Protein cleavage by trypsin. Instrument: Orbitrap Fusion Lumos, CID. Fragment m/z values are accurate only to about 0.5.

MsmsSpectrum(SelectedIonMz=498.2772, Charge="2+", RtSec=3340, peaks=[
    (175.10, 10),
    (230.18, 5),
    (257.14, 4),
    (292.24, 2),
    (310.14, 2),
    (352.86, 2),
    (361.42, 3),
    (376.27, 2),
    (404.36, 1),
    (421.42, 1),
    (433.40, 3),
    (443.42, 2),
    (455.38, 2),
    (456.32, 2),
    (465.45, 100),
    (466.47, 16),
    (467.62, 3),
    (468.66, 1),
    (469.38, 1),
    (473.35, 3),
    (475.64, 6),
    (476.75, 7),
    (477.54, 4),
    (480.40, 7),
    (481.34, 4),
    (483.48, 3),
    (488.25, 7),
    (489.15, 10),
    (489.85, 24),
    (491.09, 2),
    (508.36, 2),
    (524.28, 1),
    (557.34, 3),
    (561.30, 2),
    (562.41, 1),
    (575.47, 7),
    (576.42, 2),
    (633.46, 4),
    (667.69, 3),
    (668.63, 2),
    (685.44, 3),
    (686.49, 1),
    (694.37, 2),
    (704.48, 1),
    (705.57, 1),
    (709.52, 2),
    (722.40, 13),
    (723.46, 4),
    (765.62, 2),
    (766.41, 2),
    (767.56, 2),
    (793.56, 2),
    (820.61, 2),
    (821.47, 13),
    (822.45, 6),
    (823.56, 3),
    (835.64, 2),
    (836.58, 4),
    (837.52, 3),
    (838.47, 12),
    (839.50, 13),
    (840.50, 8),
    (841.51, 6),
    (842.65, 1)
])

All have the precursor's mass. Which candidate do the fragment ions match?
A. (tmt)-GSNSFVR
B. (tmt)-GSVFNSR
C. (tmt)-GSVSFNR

Pick A, (tmt)-GSNSFVR. The b and y ion matches total 8 for A, 5 for B and 4 for C.

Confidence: 0.98
Fragment assignments: y1 +R 175.10 | y4 +SFV 508.36 | b3 +(tmt)-GSN 488.25 | b4 +S 575.47 | b5 +F 722.40 | b6 +V 821.47 | y2-NH3 257.14 | b4-H2O 557.34 | parent-H2O 2+ 489.15 | b4 M+1 576.42 | b5 M+1 723.46 | b6 M+1 822.45